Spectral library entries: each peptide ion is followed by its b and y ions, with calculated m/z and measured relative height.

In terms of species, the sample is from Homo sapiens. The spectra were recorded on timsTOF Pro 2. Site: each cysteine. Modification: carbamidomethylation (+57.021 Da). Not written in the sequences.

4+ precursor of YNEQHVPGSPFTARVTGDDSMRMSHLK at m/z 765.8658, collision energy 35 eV
407.156=0.11 = b3,495.255=0.46 = y8 2+,535.215=0.54 = b4,
552.768=1.00 = y9 2+,672.274=0.12 = b5,771.342=0.66 = b6,
842.416=0.94 = b15 2+,925.416=0.67 = b8,1036.477=0.44 = b19 2+,
1145.557=0.37 = y21 2+

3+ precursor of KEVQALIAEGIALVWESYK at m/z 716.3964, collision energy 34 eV
397.208=0.99 = y3,526.251=0.65 = y4,712.330=1.00 = y5,
782.477=0.52 = b7,811.398=0.44 = y6,853.514=0.57 = b8,
995.520=0.64 = y8,1039.578=0.27 = b10,1165.625=0.43 = y10,
1223.699=0.30 = b12

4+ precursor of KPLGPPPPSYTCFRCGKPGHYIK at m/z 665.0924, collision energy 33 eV
295.687=1.00 = b6 2+,339.239=0.73 = b3,344.213=0.90 = b7 2+,
396.261=0.67 = b4,436.255=0.56 = b9 2+,493.313=0.39 = b5,
590.366=0.47 = b6,714.393=0.30 = y6,761.874=0.66 = y12 2+,
812.398=0.39 = y13 2+,893.929=0.65 = y14 2+,937.445=0.65 = y15 2+,
985.972=0.58 = y16 2+,1034.498=0.46 = y17 2+

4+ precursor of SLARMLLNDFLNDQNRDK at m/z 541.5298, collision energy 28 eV
262.140=0.43 = y2,336.697=0.62 = b6 2+,445.210=0.75 = y7 2+,
532.284=0.64 = y4,559.302=0.58 = b5,575.286=0.86 = y9 2+,
632.799=0.67 = y10 2+,672.386=0.46 = b6,689.821=1.00 = y11 2+,
746.363=0.61 = y12 2+,775.369=0.15 = y6,785.470=0.30 = b7,
868.425=0.50 = y14 2+,889.412=0.46 = y7,899.513=0.06 = b8,
1002.496=0.42 = y8,1149.565=0.49 = y9

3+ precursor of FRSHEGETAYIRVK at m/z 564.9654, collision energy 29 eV
329.159=0.36 = b5 2+,339.719=0.34 = y5 2+,357.670=0.32 = b6 2+,
402.282=0.26 = y3,422.191=1.00 = b7 2+,425.761=0.24 = y7 2+,
472.715=0.35 = b8 2+,490.282=0.07 = y8 2+,508.233=0.48 = b9 2+,
515.366=0.22 = y4,518.793=0.11 = y9 2+,528.268=0.22 = b4,
583.314=0.21 = y10 2+,589.765=0.15 = b10 2+,651.844=0.18 = y11 2+,
657.310=0.18 = b5,678.430=0.43 = y5,695.360=0.24 = y12 2+,
714.332=0.21 = b6,724.357=0.23 = b12 2+,749.467=0.40 = y6,
773.892=0.33 = b13 2+,843.374=0.36 = b7,850.515=0.32 = y7,
944.422=0.19 = b8,979.557=0.12 = y8,1015.459=0.10 = b9,
1036.579=0.12 = y9,1165.621=0.02 = y10

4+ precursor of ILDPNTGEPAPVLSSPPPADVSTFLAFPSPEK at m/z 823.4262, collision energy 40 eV
342.202=0.51 = b3,373.208=0.80 = y3,388.203=0.49 = y7 2+,
439.255=0.47 = b4,460.240=0.48 = y4,553.298=0.50 = b5,
557.293=1.00 = y5,568.803=0.54 = y10 2+,654.346=0.63 = b6,
704.361=0.84 = y6,711.367=0.43 = b7,719.367=0.27 = y13 2+,
775.398=0.92 = y7,840.410=0.58 = b8,851.938=0.53 = y16 2+,
888.483=0.47 = y8,900.464=0.48 = y17 2+,937.463=0.39 = b9,
1008.500=0.97 = b10,1035.551=0.30 = y9,1093.573=0.35 = y21 2+,
1177.618=0.40 = y23 2+,1204.621=0.23 = b12,1223.631=0.27 = y11,
1317.705=0.31 = b13,1322.699=0.50 = y12,1404.737=0.32 = b14,
1491.769=0.26 = b15,1588.822=0.24 = b16,1605.816=0.37 = y15

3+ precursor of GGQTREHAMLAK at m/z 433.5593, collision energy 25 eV
331.234=0.24 = y3,344.156=0.03 = b4,383.683=1.00 = b7 2+,
400.210=0.14 = y7 2+,419.202=0.45 = b8 2+,462.274=0.36 = y4,
484.722=0.59 = b9 2+,500.258=0.25 = b5,533.312=0.25 = y5,
541.264=0.56 = b10 2+,576.783=0.52 = b11 2+,592.814=0.40 = y10 2+,
621.325=0.17 = y11 2+,629.300=0.25 = b6,766.359=0.24 = b7,
837.396=0.09 = b8,1056.562=0.03 = y9,1081.521=0.14 = b10

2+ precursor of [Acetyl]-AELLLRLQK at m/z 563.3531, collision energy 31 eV
356.182=0.80 = b3,388.255=0.78 = y3,469.266=0.80 = b4,
657.441=0.71 = y5,738.451=1.00 = b6,770.525=0.65 = y6,
851.535=0.39 = b7,883.609=0.30 = y7,979.594=0.60 = b8

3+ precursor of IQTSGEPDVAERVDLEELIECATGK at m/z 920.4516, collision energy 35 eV
204.134=0.53 = y2,242.150=1.00 = b2,305.182=0.48 = y3,
343.198=0.57 = b3,430.230=0.52 = b4,487.251=0.24 = b5,
536.250=0.43 = y5,616.294=0.55 = b6,631.818=0.46 = y11 2+,
665.292=0.29 = y6,691.849=0.49 = b13 2+,778.376=0.48 = y7,
805.905=0.50 = b15 2+,828.373=0.56 = b8,870.426=0.61 = b16 2+,
881.438=0.56 = y15 2+,891.460=0.27 = y8,927.442=0.51 = b9,
934.947=0.46 = b17 2+,991.489=0.39 = b18 2+,998.479=0.16 = b10,
1020.503=0.47 = y9,1072.531=0.72 = y19 2+,1112.553=0.60 = b20 2+,
1127.521=0.66 = b11,1137.052=0.29 = y20 2+,1149.546=0.11 = y10,
1165.563=0.34 = y21 2+,1192.568=0.51 = b21 2+,1209.079=0.92 = y22 2+,
1259.603=0.88 = y23 2+,1323.632=0.39 = y24 2+,1377.657=0.49 = y12,
1476.725=0.51 = y13

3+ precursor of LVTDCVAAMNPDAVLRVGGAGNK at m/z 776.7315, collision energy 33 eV
213.160=0.18 = b2,314.207=0.27 = b3,429.234=0.15 = b4,
436.259=0.31 = y9 2+,446.236=0.16 = y5,503.257=0.20 = y6,
521.312=0.19 = y11 2+,589.265=0.45 = b5,602.326=0.26 = y7,
627.352=0.52 = y13 2+,684.373=0.41 = y14 2+,688.333=0.16 = b6,
749.893=0.50 = y15 2+,758.427=0.30 = y8,759.371=0.25 = b7,
785.412=0.45 = y16 2+,820.930=1.00 = y17 2+,830.408=0.16 = b8,
870.465=0.31 = y18 2+,871.511=0.20 = y9,950.480=0.38 = y19 2+,
961.448=0.07 = b9,970.579=0.30 = y10,1007.993=0.18 = y20 2+,
1041.616=0.13 = y11,1058.517=0.45 = y21 2+,1075.491=0.09 = b10,
1108.052=0.25 = y22 2+,1253.696=0.12 = y13,1640.854=0.02 = y17

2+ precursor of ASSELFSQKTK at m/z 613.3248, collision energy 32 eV
375.151=0.60 = b4,376.255=0.60 = y3,488.235=0.91 = b5,
504.314=0.50 = y4,591.346=0.44 = y5,635.304=0.53 = b6,
738.414=1.00 = y6,850.394=0.97 = b8,851.499=0.91 = y7,
980.541=0.68 = y8,1067.573=0.63 = y9,1079.537=0.15 = b10

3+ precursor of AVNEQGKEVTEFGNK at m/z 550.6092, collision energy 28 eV
462.227=0.49 = y8 2+,465.246=0.16 = y4,554.785=0.04 = y10 2+,
594.288=0.20 = y5,618.815=0.41 = y11 2+,683.336=0.32 = y12 2+,
695.336=0.35 = y6,727.373=0.19 = b7,740.357=1.00 = y13 2+,
752.357=0.21 = b14 2+,856.416=0.19 = b8,923.447=0.18 = y8,
1056.532=0.09 = b10